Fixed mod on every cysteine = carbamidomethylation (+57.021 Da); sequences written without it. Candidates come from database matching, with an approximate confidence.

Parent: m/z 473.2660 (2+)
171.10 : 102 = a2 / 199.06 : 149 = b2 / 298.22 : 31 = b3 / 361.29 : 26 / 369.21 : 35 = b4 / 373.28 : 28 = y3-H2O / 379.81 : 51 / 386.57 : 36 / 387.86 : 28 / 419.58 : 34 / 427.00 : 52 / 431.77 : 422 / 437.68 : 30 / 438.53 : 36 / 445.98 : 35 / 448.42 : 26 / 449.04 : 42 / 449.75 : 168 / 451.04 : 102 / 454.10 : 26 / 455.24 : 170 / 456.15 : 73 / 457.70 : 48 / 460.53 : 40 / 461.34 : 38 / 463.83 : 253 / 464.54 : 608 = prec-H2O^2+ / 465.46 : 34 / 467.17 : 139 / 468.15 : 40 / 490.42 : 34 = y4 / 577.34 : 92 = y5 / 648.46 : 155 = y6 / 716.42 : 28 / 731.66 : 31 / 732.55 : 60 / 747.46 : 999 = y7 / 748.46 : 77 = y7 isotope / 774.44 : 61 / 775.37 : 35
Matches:
1) VVVASVEDK (95%)
PTMs: none; Precursor mass error: -0.4 ppm; Matched intensity: 52%; Backbone bonds with an ion: 4 of 8; Precursor neutral mass: 944.517 Da; Stretches of unproven order: V6-K9

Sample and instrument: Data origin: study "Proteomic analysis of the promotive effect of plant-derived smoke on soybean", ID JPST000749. Conditions of this sample: organism: Glycine max (soybean). Proteins were digested with trypsin. The experiment used LTQ Orbitrap as its mass spectrometer. Fragment tolerance: 0.5 m/z.